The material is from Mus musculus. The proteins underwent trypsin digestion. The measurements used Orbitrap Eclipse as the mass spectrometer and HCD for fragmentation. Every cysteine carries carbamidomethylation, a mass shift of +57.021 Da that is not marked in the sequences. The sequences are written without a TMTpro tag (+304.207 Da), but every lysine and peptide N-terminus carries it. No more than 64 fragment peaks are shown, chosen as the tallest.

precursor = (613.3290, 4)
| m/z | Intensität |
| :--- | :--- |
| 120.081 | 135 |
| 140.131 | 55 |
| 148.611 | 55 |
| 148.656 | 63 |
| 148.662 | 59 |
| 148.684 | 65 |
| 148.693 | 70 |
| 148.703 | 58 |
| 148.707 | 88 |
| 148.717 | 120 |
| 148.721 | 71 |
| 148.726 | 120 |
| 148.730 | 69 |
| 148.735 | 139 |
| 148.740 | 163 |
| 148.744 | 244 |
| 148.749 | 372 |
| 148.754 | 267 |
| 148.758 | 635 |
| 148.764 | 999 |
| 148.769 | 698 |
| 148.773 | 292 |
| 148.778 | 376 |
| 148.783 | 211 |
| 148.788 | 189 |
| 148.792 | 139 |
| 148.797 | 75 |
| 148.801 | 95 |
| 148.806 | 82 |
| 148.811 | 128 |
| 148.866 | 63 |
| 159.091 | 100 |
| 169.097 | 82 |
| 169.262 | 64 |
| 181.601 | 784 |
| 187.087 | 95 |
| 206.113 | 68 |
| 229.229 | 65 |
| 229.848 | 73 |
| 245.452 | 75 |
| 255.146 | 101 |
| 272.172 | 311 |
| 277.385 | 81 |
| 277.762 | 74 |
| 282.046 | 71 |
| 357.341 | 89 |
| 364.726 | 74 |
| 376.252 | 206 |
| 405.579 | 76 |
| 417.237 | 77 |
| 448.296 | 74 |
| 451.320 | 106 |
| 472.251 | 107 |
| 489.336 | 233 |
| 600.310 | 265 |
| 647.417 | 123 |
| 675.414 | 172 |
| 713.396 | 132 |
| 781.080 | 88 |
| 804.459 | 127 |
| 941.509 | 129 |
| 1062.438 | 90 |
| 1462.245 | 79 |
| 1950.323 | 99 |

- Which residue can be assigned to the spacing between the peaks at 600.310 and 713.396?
  Between the peaks lies a gap of 113.086, matching leucine or isoleucine (L/I), for which the residue mass is 113.084.

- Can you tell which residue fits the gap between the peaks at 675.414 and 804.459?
  Delta = 129.045; match: glutamate (E) (residue mass 129.043).

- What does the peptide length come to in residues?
  18 residues in total.

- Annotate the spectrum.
  272.172 y2, 600.310 y5, 489.336 b2, 376.252 b1, 675.414 b3, 120.081 imm. F, 713.396 y6, 941.509 y8, 804.459 b4, 647.417 a3, 472.251 y4, 255.146 y2-17, 159.091 imm. W

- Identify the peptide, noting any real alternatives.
  ALWEETSFQLDLLQAEPR, probability 99%

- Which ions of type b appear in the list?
  b1, b2, b3 and b4.

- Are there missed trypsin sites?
  None present.

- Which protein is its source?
  Phosphoribosylformylglycinamidine synthase (Pfas, Q5SUR0), residues 1008 to 1025.

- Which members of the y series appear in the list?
  y2, y4, y5, y6 and y8.